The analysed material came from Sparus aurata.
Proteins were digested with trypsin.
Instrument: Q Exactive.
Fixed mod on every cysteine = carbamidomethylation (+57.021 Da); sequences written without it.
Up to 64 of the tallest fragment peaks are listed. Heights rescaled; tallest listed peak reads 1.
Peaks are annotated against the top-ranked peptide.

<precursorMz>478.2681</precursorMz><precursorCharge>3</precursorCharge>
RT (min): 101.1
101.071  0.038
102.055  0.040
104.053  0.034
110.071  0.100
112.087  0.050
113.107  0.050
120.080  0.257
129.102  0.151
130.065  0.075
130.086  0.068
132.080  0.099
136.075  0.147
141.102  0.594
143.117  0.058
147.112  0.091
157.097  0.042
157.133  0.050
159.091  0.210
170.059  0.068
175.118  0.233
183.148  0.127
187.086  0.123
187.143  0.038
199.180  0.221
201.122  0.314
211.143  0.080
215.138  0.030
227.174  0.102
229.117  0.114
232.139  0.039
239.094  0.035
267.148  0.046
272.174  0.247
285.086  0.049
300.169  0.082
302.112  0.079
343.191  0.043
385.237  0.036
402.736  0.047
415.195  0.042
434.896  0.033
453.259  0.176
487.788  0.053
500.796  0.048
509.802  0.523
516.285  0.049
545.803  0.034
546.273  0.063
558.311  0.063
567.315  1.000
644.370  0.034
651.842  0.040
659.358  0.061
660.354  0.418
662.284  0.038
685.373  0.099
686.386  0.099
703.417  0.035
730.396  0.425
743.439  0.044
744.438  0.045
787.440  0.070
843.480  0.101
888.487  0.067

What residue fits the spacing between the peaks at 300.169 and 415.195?
The spacing of 115.026 matches aspartate (D), whose residue mass is 115.027.

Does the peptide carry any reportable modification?
No, nothing to report.

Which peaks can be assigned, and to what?
175.118	y1 +R
703.417	y6
402.736	y7^2 +T
453.259	y8^2 +T
509.802	y9^2 +L
567.315	y10^2 +D
660.354	y11^2 +W
300.169	b2 +LW
415.195	b3 +D
516.285	y4-NH3
686.386	y6-NH3
787.440	y7-NH3
888.487	y8-NH3
500.796	y9-H2O^2
558.311	y10-H2O^2
651.842	y11-NH3^2
272.174	a2
187.143	int. LT-CO
201.122	int. DL-CO
215.138	int. LT
229.117	int. DL
302.112	int. WD
112.087	immonium R-NH3
159.091	immonium W

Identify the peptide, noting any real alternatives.
  LWDLTTGLTTRR | 0.99

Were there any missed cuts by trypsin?
It contains 1, located after R11.

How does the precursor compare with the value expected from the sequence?
The m/z calculates to 478.2684, so the error is -0.7 ppm.